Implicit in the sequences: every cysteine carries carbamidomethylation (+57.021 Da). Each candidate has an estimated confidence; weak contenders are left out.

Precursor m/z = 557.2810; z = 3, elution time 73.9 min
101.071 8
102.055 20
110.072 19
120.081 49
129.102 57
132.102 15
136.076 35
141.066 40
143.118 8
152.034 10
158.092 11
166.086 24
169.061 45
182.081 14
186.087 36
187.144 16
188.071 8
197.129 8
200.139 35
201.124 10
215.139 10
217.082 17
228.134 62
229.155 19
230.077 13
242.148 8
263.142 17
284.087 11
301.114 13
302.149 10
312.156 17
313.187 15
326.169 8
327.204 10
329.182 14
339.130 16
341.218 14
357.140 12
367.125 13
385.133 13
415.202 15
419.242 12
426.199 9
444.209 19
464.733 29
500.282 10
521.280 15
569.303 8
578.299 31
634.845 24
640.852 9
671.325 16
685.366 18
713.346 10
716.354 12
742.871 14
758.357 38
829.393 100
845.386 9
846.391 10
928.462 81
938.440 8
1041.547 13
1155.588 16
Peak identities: 166.086 y1 +F | 263.142 y2 +P | 419.242 y3 +R | 671.325 y5 +DH | 758.357 y6 +S | 829.393 y7 +A | 415.202 y7^2 | 928.462 y8 +V | 464.733 y8^2 | 1041.547 y9 +I | 521.280 y9^2 | 1155.588 y10 +N | 578.299 y10^2 | 634.845 y11^2 +L | 685.366 y12^2 +T | 742.871 y13^2 +D | 186.087 b2 +AN | 301.114 b3 +D | 169.061 b2-NH3 | 284.087 b3-NH3 | 385.133 b4-NH3 | 158.092 a2 | 187.144 int. TL-CO | 197.129 int. TL-H2O | 200.139 int. LN-CO | 215.139 int. TL | 217.082 int. DT | 228.134 int. LN | 230.077 int. ND | 327.204 int. NIV | 329.182 int. TLN | 341.218 int. LNI | 444.209 int. NDTL | 110.072 H immonium | 120.081 F immonium
Best hit: ANDTLNIVASDHRPF (confidence 0.99)
Modified residues: none | Elemental formula: C72H112N22O24 | Error: -0.5 ppm | Explained intensity: 67% | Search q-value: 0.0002 | Measured neutral mass: 1668.821 Da | Residues the ladder does not order: A1-N2, D11-H12

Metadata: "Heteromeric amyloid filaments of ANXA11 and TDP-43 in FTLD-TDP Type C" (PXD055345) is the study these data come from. The specimen is from Homo sapiens. Experimental condition: material: prefrontal cortex, sarkosyl-insoluble filament extract; clinical group: FTLD-TDP type C; extract: sarkosyl-insoluble, chymotrypsin digest; fraction: 3. Digest: chymotrypsin. Setup: Q Exactive Plus, HCD.